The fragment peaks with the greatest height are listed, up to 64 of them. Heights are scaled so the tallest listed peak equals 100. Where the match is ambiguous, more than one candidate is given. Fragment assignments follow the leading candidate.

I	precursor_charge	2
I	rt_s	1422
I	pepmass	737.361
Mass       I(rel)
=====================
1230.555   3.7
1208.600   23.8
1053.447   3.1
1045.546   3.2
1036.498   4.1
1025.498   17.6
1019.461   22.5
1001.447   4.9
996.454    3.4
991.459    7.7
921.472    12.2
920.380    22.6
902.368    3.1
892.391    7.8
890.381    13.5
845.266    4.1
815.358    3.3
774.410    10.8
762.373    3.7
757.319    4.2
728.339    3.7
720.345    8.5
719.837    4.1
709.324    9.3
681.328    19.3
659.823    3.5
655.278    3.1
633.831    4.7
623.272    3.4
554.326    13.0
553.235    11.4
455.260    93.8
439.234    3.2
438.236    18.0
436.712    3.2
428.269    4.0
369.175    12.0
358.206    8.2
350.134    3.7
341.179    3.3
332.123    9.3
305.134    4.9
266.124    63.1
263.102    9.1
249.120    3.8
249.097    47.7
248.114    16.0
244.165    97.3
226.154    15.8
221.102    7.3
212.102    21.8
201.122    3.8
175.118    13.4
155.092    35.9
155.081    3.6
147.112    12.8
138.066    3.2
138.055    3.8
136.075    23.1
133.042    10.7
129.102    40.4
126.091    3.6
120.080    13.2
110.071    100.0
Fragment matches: 147.112 y1 +K, 244.165 y2 +P, 358.206 y3 +N, 455.260 y4 +P, 554.326 y5 +V, 774.410 y7 +GY, 921.472 y8 +F, 1036.498 y9 +D, 1208.600 y11 +TA, 266.124 b2 +HQ, 553.235 b5 +TAD, 757.319 b7 +FG, 920.380 b8 +Y, 1019.461 b9 +V, 1230.555 b11 +PN, 129.102 y1-H2O, 226.154 y2-H2O, 341.179 y3-NH3, 438.236 y4-NH3, 659.823 y12-H2O++, 248.114 b2-H2O, 249.097 b2-NH3, 902.368 b8-H2O, 1001.447 b9-H2O, 892.391 a8, 991.459 a9, 728.339 precursor-H2O++, 212.102 int. PN, 263.102 int. DF, 110.071 imm H, 120.080 imm F, 136.075 imm Y
Hits:
1. HQTADFGYVPNPK, probability 99%
Chemical formula: C67H96N18O20
Backbone bonds with an ion: 10 of 12
Source protein: Sialate O-acetylesterase (SIAE, Q9HAT2)
Organism: Homo sapiens
Precursor neutral mass: 1472.707 Da

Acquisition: The analysed material came from Homo sapiens. Recorded for this sample: material: urine; clinical group: healthy; extract: protein fraction (ultrafiltration retentate, digested); fraction: fraction 6; method: LC-MS/MS, Q Exactive. Tandem mass spectra were obtained by HCD.